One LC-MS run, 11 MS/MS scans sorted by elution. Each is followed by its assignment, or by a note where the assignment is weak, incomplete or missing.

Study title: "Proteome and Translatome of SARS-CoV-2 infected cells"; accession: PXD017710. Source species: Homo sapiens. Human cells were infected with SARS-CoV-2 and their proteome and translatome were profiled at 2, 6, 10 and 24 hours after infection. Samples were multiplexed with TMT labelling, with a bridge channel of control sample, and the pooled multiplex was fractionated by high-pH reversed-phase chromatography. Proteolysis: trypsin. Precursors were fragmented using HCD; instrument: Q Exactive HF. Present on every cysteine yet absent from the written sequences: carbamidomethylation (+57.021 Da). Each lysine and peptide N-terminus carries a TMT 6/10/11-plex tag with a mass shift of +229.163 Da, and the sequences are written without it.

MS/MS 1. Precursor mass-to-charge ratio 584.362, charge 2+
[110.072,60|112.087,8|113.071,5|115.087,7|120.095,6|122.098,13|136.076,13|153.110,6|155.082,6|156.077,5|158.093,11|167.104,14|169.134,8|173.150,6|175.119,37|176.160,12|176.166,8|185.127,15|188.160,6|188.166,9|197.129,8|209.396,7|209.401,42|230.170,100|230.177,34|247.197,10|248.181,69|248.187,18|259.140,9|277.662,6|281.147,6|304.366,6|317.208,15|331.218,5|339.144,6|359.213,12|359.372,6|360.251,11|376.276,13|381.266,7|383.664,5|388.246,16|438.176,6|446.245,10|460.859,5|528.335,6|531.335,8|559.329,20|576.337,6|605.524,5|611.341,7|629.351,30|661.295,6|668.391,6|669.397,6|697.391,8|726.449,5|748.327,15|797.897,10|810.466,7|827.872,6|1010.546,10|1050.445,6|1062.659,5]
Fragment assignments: no assignments
Suggested sequence: unknown
Neutral mass: 1166.709 Da

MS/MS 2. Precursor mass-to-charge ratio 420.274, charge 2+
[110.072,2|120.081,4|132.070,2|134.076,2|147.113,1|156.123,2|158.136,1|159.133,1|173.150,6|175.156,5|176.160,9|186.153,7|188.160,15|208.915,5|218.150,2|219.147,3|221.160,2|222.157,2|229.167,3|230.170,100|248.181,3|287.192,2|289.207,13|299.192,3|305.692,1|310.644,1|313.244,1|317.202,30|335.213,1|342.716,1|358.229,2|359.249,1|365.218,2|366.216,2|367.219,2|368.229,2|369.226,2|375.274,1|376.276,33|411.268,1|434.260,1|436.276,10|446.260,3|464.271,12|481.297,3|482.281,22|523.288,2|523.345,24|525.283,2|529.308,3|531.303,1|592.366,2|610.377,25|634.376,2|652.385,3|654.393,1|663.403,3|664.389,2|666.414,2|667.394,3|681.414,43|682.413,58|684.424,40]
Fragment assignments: no assignments
Suggested sequence: no reliable match
Neutral mass: 838.533 Da

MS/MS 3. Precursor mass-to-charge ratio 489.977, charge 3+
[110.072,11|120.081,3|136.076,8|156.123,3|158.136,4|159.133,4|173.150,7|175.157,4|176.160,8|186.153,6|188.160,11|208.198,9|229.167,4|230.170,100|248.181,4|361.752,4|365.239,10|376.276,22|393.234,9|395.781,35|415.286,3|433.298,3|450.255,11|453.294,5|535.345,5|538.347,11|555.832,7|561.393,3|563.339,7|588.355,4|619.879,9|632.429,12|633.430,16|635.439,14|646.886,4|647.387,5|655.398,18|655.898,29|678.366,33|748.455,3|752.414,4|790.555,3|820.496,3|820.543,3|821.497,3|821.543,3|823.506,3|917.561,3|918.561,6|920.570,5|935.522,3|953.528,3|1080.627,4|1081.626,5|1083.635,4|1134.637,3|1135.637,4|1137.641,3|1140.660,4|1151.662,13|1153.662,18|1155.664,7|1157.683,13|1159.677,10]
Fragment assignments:
y1+ +K 376.28
y3+ +GK 790.56
y3++ 395.78
y4++ +D 453.29
y6++ +GL 538.35
b1+ +Y 393.23
b2+ +G 450.26
b3+ +L 563.34
b4+ +D 678.37
a1+ 365.24
a3+ 535.35
imm Y 136.08
cleaved tag 230.17
Suggested sequence: YGLDGKK
Assignment confidence: fairly confident
Modifications: only the fixed ones
Backbone bonds with an ion: 5 of 6
Neutral mass: 1466.909 Da

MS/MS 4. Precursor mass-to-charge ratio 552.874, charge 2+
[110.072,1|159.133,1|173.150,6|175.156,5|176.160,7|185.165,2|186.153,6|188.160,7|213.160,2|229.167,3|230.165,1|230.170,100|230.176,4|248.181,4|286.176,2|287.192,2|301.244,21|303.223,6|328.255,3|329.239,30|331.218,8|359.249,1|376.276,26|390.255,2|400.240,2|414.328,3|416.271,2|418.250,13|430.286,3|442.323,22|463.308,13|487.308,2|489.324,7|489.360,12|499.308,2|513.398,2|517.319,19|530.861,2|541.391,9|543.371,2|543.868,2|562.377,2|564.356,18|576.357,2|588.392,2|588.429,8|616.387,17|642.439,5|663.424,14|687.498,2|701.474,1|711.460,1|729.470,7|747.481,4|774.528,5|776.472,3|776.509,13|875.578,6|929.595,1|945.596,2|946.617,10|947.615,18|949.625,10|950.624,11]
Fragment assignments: no assignments
Suggested sequence: no confident match
Neutral mass: 1103.733 Da

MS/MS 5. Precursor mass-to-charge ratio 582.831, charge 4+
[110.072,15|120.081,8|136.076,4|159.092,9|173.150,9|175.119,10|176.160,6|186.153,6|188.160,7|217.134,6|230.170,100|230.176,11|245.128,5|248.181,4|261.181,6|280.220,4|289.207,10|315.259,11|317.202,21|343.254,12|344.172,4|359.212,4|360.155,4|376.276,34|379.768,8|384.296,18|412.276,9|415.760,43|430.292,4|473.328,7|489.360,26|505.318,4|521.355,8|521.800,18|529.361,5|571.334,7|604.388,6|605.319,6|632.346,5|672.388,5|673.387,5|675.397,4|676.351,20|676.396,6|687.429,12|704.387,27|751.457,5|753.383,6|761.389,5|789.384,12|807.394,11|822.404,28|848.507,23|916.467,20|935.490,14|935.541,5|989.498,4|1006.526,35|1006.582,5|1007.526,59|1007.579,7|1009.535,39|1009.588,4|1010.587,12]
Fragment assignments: no assignments
Suggested sequence: not identified
Neutral mass: 2327.295 Da

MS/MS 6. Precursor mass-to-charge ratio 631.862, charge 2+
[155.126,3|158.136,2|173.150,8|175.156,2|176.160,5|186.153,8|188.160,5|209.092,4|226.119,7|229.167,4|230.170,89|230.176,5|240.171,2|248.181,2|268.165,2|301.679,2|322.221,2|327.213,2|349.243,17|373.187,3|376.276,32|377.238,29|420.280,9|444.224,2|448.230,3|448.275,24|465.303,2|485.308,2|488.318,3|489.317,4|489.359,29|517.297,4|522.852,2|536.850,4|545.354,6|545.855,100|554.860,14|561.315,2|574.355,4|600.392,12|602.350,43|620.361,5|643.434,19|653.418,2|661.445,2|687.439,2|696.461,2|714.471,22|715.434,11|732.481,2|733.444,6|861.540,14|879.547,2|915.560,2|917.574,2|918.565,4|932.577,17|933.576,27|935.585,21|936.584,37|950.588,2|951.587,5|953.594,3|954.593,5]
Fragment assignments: no assignments
Suggested sequence: unassigned
Neutral mass: 1261.709 Da

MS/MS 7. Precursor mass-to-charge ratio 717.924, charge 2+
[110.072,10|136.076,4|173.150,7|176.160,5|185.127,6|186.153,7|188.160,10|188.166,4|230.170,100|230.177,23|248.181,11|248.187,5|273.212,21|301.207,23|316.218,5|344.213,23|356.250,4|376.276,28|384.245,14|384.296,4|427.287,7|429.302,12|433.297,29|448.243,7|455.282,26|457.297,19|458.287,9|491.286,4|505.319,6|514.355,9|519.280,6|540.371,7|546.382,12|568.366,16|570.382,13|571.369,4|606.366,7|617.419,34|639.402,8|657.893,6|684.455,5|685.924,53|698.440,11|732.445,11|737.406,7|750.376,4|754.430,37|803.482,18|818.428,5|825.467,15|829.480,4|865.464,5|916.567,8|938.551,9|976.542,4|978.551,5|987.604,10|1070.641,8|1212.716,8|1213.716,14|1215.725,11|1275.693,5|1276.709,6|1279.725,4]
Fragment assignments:
y1+ +K 376.28
y2+ +G 433.30
y3+ +L 546.38
y4+ +A 617.42
y5+ +D 732.45
y6+ +A 803.48
y7+ +I 916.57
y8+ +A 987.60
b1+ +A 301.21
b2+ +M(ox) 448.24
b3+ +A 519.28
b6+ +IAD 818.43
y9-CH4SO+ 1070.64
b2-CH4SO+ 384.25
b3-CH4SO+ 455.28
b4-CH4SO+ 568.37
b5-CH4SO+ 639.40
b6-CH4SO+ 754.43
b7-CH4SO+ 825.47
b8-CH4SO+ 938.55
a1+ 273.21
a3+ 491.29
parent-CH4SO++ 685.92
cleaved tag 230.17
Suggested sequence: AM(ox)AIADALGK
Assignment confidence: confident
Modifications: oxidation on M2
Backbone bonds with an ion: 9 of 9
Neutral mass: 1433.833 Da

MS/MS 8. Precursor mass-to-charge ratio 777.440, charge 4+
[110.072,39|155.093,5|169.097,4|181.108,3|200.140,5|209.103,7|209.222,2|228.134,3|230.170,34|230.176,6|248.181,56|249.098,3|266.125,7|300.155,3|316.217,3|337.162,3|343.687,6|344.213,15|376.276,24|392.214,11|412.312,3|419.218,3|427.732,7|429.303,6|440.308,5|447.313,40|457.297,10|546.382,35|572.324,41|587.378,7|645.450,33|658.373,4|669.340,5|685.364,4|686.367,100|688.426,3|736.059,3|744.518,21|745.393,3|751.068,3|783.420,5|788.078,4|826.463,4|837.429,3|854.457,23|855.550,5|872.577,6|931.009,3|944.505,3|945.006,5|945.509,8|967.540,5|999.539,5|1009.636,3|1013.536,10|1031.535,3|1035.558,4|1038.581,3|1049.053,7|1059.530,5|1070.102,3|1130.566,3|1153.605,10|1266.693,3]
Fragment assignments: no assignments
Suggested sequence: unknown
Neutral mass: 3105.731 Da

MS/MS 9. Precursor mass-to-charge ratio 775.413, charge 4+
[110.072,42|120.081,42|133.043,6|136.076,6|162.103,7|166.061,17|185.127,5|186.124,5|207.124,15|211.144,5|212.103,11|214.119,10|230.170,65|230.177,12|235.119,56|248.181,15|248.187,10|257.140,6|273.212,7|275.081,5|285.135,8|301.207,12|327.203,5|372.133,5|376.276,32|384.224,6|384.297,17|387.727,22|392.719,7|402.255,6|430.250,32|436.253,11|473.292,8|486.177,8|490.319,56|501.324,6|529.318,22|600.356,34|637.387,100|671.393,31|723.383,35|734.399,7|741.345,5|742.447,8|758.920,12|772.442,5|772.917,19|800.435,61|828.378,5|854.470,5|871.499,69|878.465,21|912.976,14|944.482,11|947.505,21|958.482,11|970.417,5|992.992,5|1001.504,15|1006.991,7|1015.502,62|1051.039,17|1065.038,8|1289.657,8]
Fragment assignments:
y1+ +K 376.28
y2+ +N 490.32
y3+ +F 637.39
y4++ +H 387.73
y5+ +P 871.50
y5++ 436.25
b1+ +A 301.21
b2+ +E 430.25
b3+ +V 529.32
b4+ +A 600.36
b5+ +A 671.39
b6+ +E 800.44
b7+ +F 947.51
b10+ +LND 1289.66
b11++ +R 723.38
b12++ +V 772.92
b14++ +PN 878.47
b15++ +C 958.48
b16++ +N 1015.50
b17++ +V 1065.04
y2-NH3+ 473.29
y5-NH3+ 854.47
b16-NH3++ 1006.99
a1+ 273.21
a2+ 402.26
a3+ 501.32
a6+ 772.44
NV-CO internal 186.12
PH-CO internal 207.12
PN internal 212.10
NV internal 214.12
PH internal 235.12
HF-CO internal 257.14
NC internal 275.08
HF internal 285.14
PNC internal 372.13
PNCN internal 486.18
imm H 110.07
imm F 120.08
imm C(cam) 133.04
cleaved tag 230.17
Suggested sequence: AEVAAEFLNDRVPNCNVVPHFNK
Assignment confidence: confident
Modifications: only the fixed ones
Backbone bonds with an ion: 19 of 22
Neutral mass: 3097.623 Da

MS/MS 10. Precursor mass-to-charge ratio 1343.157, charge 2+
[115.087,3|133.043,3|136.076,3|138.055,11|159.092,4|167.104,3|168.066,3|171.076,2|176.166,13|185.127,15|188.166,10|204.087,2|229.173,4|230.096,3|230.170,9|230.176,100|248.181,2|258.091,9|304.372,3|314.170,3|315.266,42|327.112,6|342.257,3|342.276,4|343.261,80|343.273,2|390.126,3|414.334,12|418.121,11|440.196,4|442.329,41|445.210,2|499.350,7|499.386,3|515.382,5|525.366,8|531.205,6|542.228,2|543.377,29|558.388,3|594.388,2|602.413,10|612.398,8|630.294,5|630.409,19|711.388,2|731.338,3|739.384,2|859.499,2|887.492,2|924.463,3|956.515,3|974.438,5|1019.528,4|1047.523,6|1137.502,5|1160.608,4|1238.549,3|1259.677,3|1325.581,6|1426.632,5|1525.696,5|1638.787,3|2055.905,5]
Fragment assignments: no assignments
Suggested sequence: no reliable match
Neutral mass: 2684.299 Da

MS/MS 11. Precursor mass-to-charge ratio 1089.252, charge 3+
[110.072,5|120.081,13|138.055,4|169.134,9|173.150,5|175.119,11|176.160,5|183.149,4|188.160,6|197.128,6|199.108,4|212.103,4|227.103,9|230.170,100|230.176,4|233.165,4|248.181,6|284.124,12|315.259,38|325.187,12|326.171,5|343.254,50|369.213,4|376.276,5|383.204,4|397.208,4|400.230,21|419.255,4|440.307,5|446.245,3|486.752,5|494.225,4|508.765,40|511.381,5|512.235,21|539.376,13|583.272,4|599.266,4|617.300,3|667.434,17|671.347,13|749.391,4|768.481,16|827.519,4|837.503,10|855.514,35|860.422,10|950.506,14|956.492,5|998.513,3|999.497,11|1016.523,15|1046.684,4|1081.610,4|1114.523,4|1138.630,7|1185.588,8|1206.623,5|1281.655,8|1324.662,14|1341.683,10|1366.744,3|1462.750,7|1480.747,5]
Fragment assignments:
y1+ +R 175.12
y4+ +PGA 400.23
y10+ 1016.52
y10++ 508.77
y13+ +PLD 1341.68
y13++ 671.35
y15++ +GV 749.39
y19++ 950.51
b1+ +L 343.25
b2+ +P 440.31
b3+ +V 539.38
b4+ +Q 667.43
b5+ +T 768.48
b6+ +S 855.51
b8+ +PE 1081.61
b9+ +G 1138.63
b11+ +LD 1366.74
y4-NH3+ 383.20
y10-H2O+ 998.51
y10-NH3+ 999.50
y11-NH3+ 1114.52
y13-NH3+ 1324.66
y15-NH3+ 1480.75
b6-H2O+ 837.50
a1+ 315.26
a3+ 511.38
a6+ 827.52
PV-CO internal 169.13
PV internal 197.13
PE-CO internal 199.11
PE internal 227.10
PEG internal 284.12
PVQ internal 325.19
PLD internal 326.17
PEGL internal 397.21
PEGLD internal 512.24
PEGLDA internal 583.27
imm F 120.08
cleaved tag 230.17
Suggested sequence: LPVQTSPEGLDAAFIGVPLDTGTSNRPGAR
Assignment confidence: fairly confident
Modifications: only the fixed ones
Backbone bonds with an ion: 14 of 29
Neutral mass: 3264.734 Da